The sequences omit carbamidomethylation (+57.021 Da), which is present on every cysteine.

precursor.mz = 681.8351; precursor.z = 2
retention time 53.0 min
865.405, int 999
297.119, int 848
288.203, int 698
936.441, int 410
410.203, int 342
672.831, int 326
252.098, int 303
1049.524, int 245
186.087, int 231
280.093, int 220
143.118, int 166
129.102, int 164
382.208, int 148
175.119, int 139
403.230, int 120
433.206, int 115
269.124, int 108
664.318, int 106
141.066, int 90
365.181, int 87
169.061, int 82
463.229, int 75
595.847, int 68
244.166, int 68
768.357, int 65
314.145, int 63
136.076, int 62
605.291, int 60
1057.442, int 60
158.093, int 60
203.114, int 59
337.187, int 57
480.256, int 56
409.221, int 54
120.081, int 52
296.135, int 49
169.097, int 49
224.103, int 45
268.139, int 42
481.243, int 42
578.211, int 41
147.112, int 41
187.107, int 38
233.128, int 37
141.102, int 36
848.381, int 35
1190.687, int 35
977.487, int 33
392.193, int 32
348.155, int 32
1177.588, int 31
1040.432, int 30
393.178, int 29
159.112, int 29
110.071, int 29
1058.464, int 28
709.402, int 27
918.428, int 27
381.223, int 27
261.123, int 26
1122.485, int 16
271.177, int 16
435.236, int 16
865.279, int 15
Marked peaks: -
Candidates: unidentified
Neutral mass: 1361.656 Da

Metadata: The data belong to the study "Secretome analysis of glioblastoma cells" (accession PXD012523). The sample material stems from Homo sapiens. For digestion, trypsin was used. These are HCD spectra acquired on Q Exactive.